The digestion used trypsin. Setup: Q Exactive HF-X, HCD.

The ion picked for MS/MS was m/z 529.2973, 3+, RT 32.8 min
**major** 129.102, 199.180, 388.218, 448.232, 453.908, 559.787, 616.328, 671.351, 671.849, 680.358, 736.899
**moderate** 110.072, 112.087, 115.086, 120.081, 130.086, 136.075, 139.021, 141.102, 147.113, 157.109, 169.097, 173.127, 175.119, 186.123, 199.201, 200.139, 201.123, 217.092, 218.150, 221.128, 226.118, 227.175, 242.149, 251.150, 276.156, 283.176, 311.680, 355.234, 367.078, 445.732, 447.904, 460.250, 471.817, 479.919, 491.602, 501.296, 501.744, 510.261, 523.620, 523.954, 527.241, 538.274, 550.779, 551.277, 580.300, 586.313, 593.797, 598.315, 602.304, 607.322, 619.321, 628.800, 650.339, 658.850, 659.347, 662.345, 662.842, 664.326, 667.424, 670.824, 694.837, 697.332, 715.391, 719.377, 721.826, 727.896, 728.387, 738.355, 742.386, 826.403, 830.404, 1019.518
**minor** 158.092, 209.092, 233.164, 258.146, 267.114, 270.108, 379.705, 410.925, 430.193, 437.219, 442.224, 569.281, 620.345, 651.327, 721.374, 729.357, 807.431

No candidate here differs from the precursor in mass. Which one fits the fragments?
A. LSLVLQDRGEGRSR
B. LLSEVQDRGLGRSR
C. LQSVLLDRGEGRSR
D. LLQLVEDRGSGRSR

Best fit: D

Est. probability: 99%
Annotation: Imm-R-NH3 = 112.087 | y1-H2O = 157.109 | y1-NH3 = 158.092 | y1 = 175.119 | a2 = 199.180 | b2 = 227.175 | internal LQ = 242.149 | b3 = 355.234 | y7-NH3++ = 379.705 | y7++ = 388.218 | y8-NH3++ = 437.219 | y8++ = 445.732 | y12+++ = 453.908 | y13+++ = 491.602 | y9-NH3++ = 501.744 | prec-NH3+++ = 523.620 | prec-NH3+++ isotope = 523.954 | y10-H2O++ = 550.779 | y10-NH3++ = 551.277 | y10++ = 559.787 | y6-NH3 = 602.304 | y11-H2O++ = 607.322 | y11++ = 616.328 | y6 = 619.321 | y12-H2O++ = 671.351 | y12-NH3++ = 671.849 | y12++ = 680.358 | y13-H2O++ = 727.896 | y13-NH3++ = 728.387 | y13++ = 736.899